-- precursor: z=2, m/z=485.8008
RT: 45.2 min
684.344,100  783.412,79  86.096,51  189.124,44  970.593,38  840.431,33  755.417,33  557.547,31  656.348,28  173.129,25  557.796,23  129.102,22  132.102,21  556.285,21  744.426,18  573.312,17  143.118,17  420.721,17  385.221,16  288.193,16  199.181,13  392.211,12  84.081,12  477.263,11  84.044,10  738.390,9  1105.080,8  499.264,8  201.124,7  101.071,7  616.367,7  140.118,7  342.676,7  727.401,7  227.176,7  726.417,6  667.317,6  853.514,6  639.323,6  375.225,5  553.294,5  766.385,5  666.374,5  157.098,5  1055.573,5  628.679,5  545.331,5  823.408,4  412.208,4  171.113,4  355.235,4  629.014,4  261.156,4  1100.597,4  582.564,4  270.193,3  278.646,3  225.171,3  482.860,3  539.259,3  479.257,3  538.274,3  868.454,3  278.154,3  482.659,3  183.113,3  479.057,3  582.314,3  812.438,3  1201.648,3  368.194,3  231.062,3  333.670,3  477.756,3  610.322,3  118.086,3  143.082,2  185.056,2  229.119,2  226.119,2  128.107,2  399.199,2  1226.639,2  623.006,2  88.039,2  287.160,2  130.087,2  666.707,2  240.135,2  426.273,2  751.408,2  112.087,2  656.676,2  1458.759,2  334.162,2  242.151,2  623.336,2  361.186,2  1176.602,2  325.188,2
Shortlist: {"IIQAGIKEV": "85%", "another sequence or form": "15%"}
Cleavages seen: 5 of 8
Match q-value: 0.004
Protein match: Deoxycytidylate deaminase (DCTD, P32321)
Protein positions: 117-125
Protein's organism: Homo sapiens
Precursor neutral mass: 969.587 Da
Peak labels:
84.044: immonium E-H2O
84.081: immonium K-NH3
86.096: immonium L/I
101.071: immonium Q
118.086: y1
199.181: a2
227.176: b2
229.119: y2-H2O
355.235: b3
375.225: y3
426.273: b4
545.331: y5
616.367: y6
726.417: y7-H2O
727.401: y7-NH3
744.426: y7
853.514: b8
970.593: p
Likely also present: RLDNGQVGL, 2+, precursor 486.27. Ions: y1 132.102, y2 189.124, b2 270.193, y3 288.193, b3 385.221, b4 499.264, b5 556.285, b6 684.344, b7 783.412, b8 840.431

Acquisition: Derived from Homo sapiens. The sample: run type: fraction series; strain: SK-N-MC expressing HLA-A*02:01; material: cells; health: Ewing sarcoma; treatment: untreated; extract: HLA class I peptides (bb7.2 immunoprecipitation); fraction: 6. The peptides under study were measured in the absence of a protease digestion step. Spectra from Orbitrap Fusion.